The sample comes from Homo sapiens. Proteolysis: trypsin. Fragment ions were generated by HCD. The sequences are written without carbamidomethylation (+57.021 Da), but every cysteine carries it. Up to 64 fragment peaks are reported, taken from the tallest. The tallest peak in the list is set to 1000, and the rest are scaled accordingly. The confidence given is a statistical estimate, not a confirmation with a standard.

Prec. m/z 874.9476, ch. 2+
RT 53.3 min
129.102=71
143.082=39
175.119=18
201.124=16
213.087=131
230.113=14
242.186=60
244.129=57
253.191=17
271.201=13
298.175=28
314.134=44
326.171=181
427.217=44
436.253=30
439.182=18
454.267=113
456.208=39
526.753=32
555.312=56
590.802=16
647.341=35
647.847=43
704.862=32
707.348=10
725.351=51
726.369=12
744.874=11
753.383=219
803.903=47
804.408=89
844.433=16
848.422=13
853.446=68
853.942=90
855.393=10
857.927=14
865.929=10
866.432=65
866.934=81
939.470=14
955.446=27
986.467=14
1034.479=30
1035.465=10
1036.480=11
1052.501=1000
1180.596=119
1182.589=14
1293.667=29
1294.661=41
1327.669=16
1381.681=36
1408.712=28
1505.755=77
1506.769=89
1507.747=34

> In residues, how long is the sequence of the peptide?
16 residues in total.

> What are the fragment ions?
y1 (175.119) | y7 (725.351) | y9 (955.446) | y10 (1052.501) | y10++ (526.753) | y11 (1180.596) | y11++ (590.802) | y12 (1293.667) | y12++ (647.341) | y13 (1408.712) | y13++ (704.862) | y14 (1505.755) | y14++ (753.383) | y15++ (803.903) | b1 (143.082) | b2 (244.129) | b4 (456.208) | b11 (1182.589) | y7-H2O (707.348) | y10-H2O (1034.479) | y10-NH3 (1035.465) | y14-NH3++ (744.874) | prec-H2O++ (865.929) | prec-NH3++ (866.432) | PD internal (213.087) | LK internal (242.186) | TPD internal (314.134) | PDL internal (326.171) | TPDL internal (427.217) | PDLK internal (454.267) | y12++ iso1 (647.847) | y15++ iso1 (804.408) | prec-NH3++ iso1 (866.934) | y12 iso1 (1294.661) | y14 iso1 (1506.769)

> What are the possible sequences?
[Carbamyl]-VTPDLKPTEASSSAFR (firm, 99%)

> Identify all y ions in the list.
y1, y7, y9, y10, y11, y12, y13, y14 and y15.

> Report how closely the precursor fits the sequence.
Calculated m/z 874.9443 implies an error of +3.8 ppm.

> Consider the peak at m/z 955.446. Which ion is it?
m/z 955.446 = y9; the last 9 residues (TEASSSAFR), charge 1+.